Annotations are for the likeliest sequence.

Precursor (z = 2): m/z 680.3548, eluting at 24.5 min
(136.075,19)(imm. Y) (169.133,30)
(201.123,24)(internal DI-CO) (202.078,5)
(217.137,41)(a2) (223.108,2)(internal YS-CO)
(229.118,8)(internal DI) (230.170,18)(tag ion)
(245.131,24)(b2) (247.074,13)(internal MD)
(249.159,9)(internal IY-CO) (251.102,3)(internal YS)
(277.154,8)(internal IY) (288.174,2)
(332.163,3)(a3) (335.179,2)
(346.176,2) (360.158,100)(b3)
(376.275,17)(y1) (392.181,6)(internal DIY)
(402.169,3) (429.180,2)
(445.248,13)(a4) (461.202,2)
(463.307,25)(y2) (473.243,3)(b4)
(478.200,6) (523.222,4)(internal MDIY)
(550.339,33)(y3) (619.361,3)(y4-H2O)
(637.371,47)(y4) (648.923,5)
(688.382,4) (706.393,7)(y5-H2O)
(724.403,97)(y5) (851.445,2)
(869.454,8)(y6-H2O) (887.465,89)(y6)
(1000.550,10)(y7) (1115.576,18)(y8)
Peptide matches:
1. LMDIYSSSSK[TMT6plex] (confidence 0.99)
Modifications: a TMT 6/10/11-plex tag on K10
Formula: C56[13C]4H99N12[15N]O20S
Monoisotopic mass: 1358.6955 Da
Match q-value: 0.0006
Precursor neutral mass: 1358.695 Da
Stretches of unproven order: L1-M2

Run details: In terms of species, the sample is from Chryseobacterium sp. P567. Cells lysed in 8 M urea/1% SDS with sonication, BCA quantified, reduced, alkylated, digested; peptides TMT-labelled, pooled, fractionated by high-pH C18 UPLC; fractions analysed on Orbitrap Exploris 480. Experimental condition: strain: WX1; material: cells; time: 24 h; medium: doxycycline degradation medium. Enzymatic digestion was performed using trypsin. Fragmentation by HCD; spectra measured on Orbitrap Exploris 480.